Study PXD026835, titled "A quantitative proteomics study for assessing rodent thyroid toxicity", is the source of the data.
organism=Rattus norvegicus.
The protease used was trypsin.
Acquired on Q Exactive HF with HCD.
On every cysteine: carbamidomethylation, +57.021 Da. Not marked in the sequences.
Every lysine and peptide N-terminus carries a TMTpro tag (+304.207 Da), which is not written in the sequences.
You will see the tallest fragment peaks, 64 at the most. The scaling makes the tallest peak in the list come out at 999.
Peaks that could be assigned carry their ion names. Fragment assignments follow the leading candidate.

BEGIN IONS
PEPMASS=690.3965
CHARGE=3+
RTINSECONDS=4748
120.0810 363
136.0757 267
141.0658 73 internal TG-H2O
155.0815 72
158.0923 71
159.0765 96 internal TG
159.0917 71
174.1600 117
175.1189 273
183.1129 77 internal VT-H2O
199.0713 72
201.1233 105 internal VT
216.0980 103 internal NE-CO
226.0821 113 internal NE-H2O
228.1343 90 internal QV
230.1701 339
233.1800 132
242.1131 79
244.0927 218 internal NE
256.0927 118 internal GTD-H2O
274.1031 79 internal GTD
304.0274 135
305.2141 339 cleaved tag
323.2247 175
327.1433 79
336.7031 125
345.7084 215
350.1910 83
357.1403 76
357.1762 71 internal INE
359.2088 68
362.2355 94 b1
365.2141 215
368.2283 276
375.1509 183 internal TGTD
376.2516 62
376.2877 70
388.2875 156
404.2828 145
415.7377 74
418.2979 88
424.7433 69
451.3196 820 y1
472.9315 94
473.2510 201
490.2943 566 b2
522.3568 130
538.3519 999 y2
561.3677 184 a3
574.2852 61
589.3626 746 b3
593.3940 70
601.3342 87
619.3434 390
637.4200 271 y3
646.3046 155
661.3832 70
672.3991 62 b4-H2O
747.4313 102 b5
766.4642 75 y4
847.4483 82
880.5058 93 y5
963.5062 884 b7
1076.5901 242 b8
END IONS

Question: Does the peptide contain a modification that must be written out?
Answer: None.

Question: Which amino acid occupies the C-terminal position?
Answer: Lysine, K.

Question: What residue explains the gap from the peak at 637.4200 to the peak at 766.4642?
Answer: The gap equals 129.0442 and corresponds to glutamate (E), which has a residue mass of 129.0426.

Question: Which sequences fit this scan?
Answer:
  GQVTGTDLINEVSK (confidence 99%)

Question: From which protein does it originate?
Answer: Sterol-4-alpha-carboxylate 3-dehydrogenase, decarboxylating (Nsdhl, Q5PPL3), residues 12 to 25.

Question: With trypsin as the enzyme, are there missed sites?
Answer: None were missed.

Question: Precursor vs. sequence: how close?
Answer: Taking 690.3960 as the calculated m/z, the error equals +0.7 ppm.